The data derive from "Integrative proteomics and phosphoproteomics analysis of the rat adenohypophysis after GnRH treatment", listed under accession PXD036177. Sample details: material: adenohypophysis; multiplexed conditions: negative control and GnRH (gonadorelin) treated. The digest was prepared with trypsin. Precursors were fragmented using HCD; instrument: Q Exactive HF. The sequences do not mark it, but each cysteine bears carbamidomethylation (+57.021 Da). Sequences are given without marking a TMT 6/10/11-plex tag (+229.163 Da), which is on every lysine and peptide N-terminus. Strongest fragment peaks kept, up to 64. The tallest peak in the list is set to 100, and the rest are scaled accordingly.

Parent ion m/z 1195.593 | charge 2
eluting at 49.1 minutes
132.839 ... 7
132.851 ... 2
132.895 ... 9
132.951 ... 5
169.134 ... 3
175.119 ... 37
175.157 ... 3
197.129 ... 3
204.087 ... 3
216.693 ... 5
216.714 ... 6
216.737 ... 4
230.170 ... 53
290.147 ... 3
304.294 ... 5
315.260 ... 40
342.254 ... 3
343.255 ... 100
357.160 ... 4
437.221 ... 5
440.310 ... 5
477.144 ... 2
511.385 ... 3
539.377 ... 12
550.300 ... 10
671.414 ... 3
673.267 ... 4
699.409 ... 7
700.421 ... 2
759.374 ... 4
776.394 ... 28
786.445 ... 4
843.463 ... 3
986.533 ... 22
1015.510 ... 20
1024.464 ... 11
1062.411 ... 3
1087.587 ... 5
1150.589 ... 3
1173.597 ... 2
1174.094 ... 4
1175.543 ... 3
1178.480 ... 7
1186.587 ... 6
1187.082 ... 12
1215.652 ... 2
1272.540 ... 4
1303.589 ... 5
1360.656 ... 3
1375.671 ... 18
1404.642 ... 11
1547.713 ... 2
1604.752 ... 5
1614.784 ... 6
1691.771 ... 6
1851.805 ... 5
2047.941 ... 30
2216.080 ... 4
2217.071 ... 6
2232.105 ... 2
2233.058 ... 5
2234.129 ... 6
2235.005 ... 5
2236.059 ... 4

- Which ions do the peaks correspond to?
  175.119  y1
290.147  y2
437.221  y3
550.300  y4
776.394  y6
986.533  y8
1087.587  y9
1215.652  y10
1375.671  y11
1547.713  y13
1604.752  y14
1691.771  y15
1851.805  y16
2047.941  y18
1024.464  y18++
343.255  b1
440.310  b2
539.377  b3
699.409  b4
786.445  b5
843.463  b6
1015.510  b8
1175.543  b9
1303.589  b10
1404.642  b11
1614.784  b13
2216.080  b18
759.374  y6-NH3
315.260  a1
511.385  a3
671.414  a4
1186.587  prec-H2O++
1187.082  prec-NH3++
169.134  PV-CO internal
197.129  PV internal
357.160  PVC internal
230.170  intact tag
2217.071  b18 13C

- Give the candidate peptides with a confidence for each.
  LPVCSGGDCQTPLPELFDR
Certainty: confident
Alternative assignments: none